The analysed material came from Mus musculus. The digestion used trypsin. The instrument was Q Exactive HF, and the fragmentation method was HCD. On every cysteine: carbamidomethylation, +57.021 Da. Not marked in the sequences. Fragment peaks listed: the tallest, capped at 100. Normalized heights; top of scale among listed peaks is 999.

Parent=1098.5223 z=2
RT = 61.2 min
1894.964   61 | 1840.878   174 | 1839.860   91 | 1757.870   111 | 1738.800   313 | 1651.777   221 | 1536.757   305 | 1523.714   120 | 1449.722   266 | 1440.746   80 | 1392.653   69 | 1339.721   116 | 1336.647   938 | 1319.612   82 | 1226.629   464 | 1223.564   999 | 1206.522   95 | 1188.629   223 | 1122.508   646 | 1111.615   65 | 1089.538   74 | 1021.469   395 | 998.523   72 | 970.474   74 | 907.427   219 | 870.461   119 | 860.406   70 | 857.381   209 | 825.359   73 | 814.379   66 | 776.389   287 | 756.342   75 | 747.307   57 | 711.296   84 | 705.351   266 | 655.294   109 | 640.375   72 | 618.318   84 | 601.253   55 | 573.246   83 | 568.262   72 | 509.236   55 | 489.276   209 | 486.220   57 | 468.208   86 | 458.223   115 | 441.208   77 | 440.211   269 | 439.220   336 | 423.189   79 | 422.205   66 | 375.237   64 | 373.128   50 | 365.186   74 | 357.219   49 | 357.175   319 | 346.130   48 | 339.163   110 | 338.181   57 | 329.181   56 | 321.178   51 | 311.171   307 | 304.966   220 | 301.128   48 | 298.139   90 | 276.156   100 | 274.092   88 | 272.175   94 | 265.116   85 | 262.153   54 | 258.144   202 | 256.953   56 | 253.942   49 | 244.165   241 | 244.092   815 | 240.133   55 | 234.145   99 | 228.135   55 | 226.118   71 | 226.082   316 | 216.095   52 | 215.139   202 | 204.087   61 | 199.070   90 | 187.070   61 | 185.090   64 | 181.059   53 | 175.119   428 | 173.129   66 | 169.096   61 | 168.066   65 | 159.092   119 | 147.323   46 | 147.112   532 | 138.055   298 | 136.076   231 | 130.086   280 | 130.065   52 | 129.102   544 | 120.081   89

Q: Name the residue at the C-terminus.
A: Arginine, i.e. R.

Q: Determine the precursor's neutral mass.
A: 2195.030 Da = 2 × (m/z − 1.00728).

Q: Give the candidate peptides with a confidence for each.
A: ENITSDSLLTTNMASENTVR (confidence 99%)

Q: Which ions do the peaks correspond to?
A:
175.12	y1
215.14	int(IT)
216.10	a2
226.08	b2-H2O
228.14	int(NI)
244.09	b2
329.18	a3
339.16	b3-H2O
357.18	b3
357.22	y3-H2O
375.24	y3
440.21	b4-H2O
458.22	b4
489.28	y4
618.32	y5
705.35	y6
747.31	b7
776.39	y7
860.41	b8
907.43	y8
1021.47	y9
1089.54	parent-H2O^2
1122.51	y10
1206.52	y11-NH3
1223.56	y11
1319.61	y12-NH3
1336.65	y12
1449.72	y13
1536.76	y14
1651.78	y15
1738.80	y16
1839.86	y17
1840.88	y17 isotope
Probably mixed in: RIQEITEQLDITTSEYEK/2 at m/z 1098.55, with y1 147.11, y2 276.16, y3 439.22, y4 568.26, b5 640.38, y5 655.29, y6 756.34, y7 857.38, b7 870.46, y8 970.47, b8 998.52, b10 1226.63, b11 1339.72